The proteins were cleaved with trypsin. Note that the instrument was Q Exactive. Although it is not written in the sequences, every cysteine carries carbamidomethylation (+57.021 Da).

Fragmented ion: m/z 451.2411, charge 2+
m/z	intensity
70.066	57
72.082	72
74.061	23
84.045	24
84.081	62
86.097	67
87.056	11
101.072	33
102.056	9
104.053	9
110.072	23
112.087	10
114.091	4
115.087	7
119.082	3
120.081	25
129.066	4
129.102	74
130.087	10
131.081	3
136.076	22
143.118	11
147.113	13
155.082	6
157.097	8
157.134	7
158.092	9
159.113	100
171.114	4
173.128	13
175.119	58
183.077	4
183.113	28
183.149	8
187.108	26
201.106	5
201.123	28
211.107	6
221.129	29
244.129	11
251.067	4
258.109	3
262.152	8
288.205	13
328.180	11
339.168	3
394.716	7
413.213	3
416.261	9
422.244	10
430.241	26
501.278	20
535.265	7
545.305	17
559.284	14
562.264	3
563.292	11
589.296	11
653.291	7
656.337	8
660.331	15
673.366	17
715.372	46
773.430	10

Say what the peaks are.
y1 +R (175.12); y4 +PSA (430.24); y5 +E (559.28); y7 +GV (715.37); b2 +SV (187.11); b3 +G (244.13); y1-NH3 (158.09); y4-NH3 (413.21); a2 (159.11); Imm-P (70.07); Imm-V (72.08); Imm-E-H2O (84.05); Imm-E (102.06); Imm-R-NH3 (112.09)

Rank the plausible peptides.
SVGVEPSAR - highly likely